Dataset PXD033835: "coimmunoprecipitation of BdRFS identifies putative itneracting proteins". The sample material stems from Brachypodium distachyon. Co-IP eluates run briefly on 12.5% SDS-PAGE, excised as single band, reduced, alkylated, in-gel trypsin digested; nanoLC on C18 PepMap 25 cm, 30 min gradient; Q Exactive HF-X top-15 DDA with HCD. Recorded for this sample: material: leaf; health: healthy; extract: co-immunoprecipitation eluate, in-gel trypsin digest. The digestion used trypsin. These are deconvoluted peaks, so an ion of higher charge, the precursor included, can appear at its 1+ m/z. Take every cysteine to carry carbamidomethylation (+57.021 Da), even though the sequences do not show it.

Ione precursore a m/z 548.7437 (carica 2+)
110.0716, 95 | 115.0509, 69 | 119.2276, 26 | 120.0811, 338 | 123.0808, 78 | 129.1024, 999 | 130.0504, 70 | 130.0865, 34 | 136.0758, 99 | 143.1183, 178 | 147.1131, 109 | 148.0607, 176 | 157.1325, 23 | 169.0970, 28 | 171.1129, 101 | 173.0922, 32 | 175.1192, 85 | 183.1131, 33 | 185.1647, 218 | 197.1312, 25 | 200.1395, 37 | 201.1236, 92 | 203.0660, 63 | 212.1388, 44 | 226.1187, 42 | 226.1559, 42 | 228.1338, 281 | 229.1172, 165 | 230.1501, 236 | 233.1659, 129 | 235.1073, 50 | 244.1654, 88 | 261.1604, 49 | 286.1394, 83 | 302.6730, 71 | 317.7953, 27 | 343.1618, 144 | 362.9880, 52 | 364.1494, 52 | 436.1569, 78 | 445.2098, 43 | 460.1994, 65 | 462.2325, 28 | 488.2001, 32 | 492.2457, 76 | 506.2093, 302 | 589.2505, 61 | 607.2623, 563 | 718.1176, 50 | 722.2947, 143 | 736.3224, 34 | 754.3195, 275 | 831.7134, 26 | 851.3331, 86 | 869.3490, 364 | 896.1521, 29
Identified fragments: y1 = 148.0607; y4 = 506.2093; y5 = 607.2623; y6 = 754.3195; y7 = 869.3490; b2 = 115.0509; b3 = 228.1338; b4 = 343.1618; y1-H2O = 130.0504; y4-H2O = 488.2001; y5-H2O = 589.2505; y6-H2O = 736.3224; y7-H2O = 851.3331; a3 = 200.1395; int GL-CO = 143.1183; int GL = 171.1129; int LD-CO = 201.1236; int TK-H2O = 212.1388; int LD = 229.1172; int TK = 230.1501; int GLD = 286.1394; int DFT = 364.1494; int DFTK = 492.2457; F immonium = 120.0811
Rank 1: GGLDFTKDDE, probability 99%
Mods: none
Calculated monoisotopic mass: 1095.4720 Da
Mass error: +0.7 ppm
Intensity explained: 57%
Bonds covered: 6 of 9
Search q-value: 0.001
Residues the ladder does not order: K7-D9